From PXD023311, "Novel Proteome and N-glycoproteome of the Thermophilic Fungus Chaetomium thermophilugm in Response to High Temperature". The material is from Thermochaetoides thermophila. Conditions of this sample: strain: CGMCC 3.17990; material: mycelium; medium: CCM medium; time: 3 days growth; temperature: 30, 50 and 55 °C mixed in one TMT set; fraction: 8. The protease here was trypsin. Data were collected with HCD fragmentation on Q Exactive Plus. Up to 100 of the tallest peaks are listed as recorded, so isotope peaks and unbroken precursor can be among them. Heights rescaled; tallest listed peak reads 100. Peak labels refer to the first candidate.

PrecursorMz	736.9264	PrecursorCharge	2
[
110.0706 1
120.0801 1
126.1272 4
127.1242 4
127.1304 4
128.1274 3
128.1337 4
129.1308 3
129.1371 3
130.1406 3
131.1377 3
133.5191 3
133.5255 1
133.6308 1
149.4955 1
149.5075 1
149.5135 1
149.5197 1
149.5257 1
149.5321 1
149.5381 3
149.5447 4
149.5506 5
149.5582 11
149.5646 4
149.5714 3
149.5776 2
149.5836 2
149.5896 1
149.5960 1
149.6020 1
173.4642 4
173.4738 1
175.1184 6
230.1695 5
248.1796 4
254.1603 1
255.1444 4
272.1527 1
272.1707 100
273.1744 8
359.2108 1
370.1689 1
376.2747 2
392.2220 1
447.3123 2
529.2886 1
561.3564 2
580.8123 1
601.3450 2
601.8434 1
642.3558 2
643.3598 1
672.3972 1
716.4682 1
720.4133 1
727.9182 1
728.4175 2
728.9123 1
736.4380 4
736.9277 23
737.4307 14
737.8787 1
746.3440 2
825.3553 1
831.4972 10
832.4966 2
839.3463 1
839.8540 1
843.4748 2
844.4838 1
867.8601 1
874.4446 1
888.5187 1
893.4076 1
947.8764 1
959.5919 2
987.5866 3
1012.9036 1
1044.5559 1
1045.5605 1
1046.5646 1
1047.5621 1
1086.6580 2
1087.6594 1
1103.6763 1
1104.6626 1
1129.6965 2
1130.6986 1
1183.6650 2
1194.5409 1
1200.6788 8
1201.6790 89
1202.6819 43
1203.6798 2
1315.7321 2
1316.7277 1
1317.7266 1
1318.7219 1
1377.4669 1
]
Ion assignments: y2 = 272.1707 | b7 = 1201.6790 | b7 iso1 = 1202.6819 | parent(2+) = 736.9277 | parent(2+) iso1 = 737.4307 | b3 = 831.4972 | y2 iso1 = 273.1744 | y1 = 175.1184 | intact tag = 230.1695 | reporter ion = 127.1304 | reporter ion = 128.1337 | reporter ion = 127.1242 | reporter ion = 126.1272 | y2-NH3 = 255.1444 | reporter ion = 131.1377 | reporter ion = 129.1371 | reporter ion = 128.1274 | reporter ion = 130.1406 | reporter ion = 129.1308 | b5 = 987.5866 | a5 = 959.5919 | b3 iso1 = 832.4966 | y6 = 642.3558 | b7(2+) = 601.3450 | b6 = 1086.6580 | b7-H2O = 1183.6650 | b7 iso2 = 1203.6798 | parent-NH3(2+) = 728.4175 | b4 = 888.5187 | b2 = 716.4682 | y2-H2O = 254.1603 | b6 iso1 = 1087.6594 | b1 = 359.2108 | parent-H2O(2+) = 727.9182 | y3-NH3 = 370.1689 | b7(2+) iso1 = 601.8434 | y6 iso1 = 643.3598
Suggested sequence: (+229.16)-EK(+229.16)DGVVDPR, 0.99
Mods: a TMT 6/10/11-plex tag on the N-terminus and a TMT 6/10/11-plex tag on K2; Calculated mass: 1471.8400 Da; Matched intensity: 76%; Bonds covered: 8 of 8; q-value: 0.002; Protein: Long-chain-alcohol oxidase (CTHT_0018560, G0S2U9); Protein positions: 683-691; Order not shown by the fragments: none